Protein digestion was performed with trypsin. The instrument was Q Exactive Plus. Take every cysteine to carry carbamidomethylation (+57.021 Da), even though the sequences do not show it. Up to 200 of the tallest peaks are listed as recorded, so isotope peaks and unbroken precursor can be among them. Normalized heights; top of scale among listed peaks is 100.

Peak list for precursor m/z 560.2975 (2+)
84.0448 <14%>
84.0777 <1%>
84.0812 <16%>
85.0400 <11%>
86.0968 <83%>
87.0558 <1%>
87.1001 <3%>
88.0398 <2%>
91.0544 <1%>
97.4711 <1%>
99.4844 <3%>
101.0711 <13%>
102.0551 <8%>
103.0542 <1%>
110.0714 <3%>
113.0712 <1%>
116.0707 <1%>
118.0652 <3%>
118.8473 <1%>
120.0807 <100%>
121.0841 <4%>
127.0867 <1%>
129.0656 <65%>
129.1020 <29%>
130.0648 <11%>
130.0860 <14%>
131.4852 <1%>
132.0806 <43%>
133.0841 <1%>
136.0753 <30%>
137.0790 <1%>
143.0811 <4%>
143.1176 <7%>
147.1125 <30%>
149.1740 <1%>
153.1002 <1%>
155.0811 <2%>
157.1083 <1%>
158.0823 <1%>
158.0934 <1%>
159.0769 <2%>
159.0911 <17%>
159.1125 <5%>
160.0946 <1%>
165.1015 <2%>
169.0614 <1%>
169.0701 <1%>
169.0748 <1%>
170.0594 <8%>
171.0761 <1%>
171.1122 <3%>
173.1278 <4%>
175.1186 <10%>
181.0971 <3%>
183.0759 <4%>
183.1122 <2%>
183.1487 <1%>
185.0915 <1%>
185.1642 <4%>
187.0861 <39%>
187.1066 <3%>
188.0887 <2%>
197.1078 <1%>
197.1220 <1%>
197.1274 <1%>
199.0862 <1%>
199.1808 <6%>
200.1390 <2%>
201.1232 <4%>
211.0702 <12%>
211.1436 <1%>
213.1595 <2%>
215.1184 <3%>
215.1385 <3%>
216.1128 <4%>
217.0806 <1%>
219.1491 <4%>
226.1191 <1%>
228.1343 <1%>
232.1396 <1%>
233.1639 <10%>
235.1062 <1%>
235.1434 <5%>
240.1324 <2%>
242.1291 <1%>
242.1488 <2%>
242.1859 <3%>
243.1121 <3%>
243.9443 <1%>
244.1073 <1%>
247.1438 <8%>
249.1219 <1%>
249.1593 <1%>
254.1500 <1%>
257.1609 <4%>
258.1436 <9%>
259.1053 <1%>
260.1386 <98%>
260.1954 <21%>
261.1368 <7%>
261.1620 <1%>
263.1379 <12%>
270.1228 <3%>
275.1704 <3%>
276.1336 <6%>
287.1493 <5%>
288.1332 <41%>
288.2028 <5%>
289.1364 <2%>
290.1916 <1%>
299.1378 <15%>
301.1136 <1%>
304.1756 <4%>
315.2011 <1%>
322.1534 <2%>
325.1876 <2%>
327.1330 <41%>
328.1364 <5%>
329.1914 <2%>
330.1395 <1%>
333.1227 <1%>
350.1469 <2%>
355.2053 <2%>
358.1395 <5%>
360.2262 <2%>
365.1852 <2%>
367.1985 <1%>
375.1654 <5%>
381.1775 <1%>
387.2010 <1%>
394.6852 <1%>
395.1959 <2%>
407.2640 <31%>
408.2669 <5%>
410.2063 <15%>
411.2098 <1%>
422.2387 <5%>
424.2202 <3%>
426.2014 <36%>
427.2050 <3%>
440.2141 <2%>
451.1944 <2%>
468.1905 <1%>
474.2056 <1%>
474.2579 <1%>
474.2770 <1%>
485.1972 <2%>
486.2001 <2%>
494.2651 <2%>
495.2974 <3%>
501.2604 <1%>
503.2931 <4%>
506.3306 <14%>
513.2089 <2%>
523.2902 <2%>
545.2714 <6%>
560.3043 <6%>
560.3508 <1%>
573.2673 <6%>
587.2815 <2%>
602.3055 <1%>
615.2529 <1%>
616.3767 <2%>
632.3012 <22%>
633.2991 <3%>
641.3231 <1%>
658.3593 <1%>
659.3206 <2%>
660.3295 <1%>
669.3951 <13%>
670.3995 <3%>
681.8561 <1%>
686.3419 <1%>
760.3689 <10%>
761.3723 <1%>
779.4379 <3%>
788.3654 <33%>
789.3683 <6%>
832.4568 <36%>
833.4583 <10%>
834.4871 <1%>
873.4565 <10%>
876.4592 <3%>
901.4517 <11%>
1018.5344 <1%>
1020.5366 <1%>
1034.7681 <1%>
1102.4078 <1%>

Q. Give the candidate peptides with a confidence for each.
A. TWYYVFLK
ID confidence: 99%
Competing matches: none in contention

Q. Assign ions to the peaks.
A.
84.0812 imm K-NH3
86.0968 imm L/I
87.1001 imm L/I M+1
120.0807 imm F
121.0841 imm F M+1
129.1020 y1-H2O
130.0860 y1-NH3
136.0753 imm Y
137.0790 imm Y M+1
147.1125 y1
159.0911 imm W
160.0946 imm W M+1
219.1491 int VF-CO
235.1434 int YV-CO
242.1859 y2-H2O
247.1438 int VF
260.1386 a2
260.1954 y2
263.1379 int YV
270.1228 b2-H2O
288.1332 b2
289.1364 b2 M+1
299.1378 int YY-CO
322.1534 int WY-CO
327.1330 int YY
328.1364 int YY M+1
350.1469 int WY
360.2262 int VFL
407.2640 y3
408.2669 y3 M+1
410.2063 int YVF
411.2098 int YVF M+1
426.2014 int YYV
427.2050 int YYV M+1
451.1944 b3
501.2604 y7-NH3²⁺
506.3306 y4
513.2089 int WYY
523.2902 int YVFL
573.2673 int YYVF
669.3951 y5
670.3995 y5 M+1
832.4568 y6
833.4583 y6 M+1
1018.5344 y7

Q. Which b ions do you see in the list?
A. b2 and b3.

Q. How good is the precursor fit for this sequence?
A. Theoretical m/z 560.2973; mass error +0.3 ppm.

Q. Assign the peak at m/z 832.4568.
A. m/z 832.4568 is y6: the last 6 residues (YYVFLK), charge 1+.

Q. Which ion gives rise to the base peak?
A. mz=120.0807; ion=imm F; description=the immonium ion of phenylalanine